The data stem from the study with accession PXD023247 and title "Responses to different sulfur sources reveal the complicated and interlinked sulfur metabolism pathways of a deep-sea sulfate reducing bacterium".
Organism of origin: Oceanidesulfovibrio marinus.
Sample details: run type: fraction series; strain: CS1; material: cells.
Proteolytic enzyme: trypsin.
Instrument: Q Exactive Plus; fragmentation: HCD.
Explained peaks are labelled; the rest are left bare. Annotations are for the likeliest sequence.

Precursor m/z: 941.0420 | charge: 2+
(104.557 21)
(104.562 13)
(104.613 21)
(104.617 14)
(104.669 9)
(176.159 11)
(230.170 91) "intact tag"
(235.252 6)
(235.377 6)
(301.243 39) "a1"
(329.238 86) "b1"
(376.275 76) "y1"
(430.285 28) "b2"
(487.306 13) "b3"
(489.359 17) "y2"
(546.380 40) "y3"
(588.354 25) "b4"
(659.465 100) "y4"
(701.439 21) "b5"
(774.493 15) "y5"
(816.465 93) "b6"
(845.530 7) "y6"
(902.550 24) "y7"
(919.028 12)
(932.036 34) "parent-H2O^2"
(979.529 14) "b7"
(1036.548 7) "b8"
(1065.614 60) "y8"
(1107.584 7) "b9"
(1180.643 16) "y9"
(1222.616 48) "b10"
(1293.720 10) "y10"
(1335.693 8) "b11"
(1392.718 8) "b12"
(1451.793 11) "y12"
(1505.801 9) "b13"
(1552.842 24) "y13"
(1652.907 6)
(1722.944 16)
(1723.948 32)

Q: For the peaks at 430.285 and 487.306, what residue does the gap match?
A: The interval measures 57.021 and matches glycine (G), residue mass 57.021.

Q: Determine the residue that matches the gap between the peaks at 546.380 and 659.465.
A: The two peaks differ by 113.085; this matches leucine or isoleucine (L/I), residue mass 113.084.

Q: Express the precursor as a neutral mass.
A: 1880.069 Da, where the mass equals 2 times (m/z − 1.00728).

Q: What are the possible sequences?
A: [+229.1629]-VTGTLDYGADLGLK[+229.1629] (secure, 99%)